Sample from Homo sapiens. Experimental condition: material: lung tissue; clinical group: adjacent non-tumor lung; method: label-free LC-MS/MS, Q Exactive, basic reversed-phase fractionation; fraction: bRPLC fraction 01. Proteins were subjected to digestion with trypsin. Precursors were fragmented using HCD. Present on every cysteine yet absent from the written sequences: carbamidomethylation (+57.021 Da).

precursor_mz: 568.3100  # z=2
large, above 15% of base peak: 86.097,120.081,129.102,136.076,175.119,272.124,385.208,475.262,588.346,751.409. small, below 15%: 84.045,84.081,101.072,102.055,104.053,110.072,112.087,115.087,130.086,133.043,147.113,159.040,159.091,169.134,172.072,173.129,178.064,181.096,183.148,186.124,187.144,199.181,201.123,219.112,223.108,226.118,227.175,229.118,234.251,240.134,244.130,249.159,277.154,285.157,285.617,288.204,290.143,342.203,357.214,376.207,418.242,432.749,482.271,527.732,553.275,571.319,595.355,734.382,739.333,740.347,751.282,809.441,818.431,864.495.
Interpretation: (+43.01)-DLLYIGKDR
Estimated confidence: 99%
Modified residues: carbamylation on the N-terminus
Molecular formula: C50H82N14O16
Precursor error: +1.9 ppm
Organism: Homo sapiens
Marked peaks: imm(K-NH3) (84.081), imm(L/I) (86.097), imm(R-NH3) (112.087), imm(Y) (136.076), b1+ (159.040), y1+ (175.119), int GK (186.124), int LL-CO (199.181), int LL (227.175), a2+ (244.130), int LY-CO (249.159), b2+ (272.124), int LY (277.154), y2+ (290.143), a3+ (357.214), y6++ (376.207), b3+ (385.208), y3+ (418.242), y7++ (432.749), y4+ (475.262), y5-NH3+ (571.319), y5+ (588.346), y6-NH3+ (734.382), y6+ (751.409), y7+ (864.495)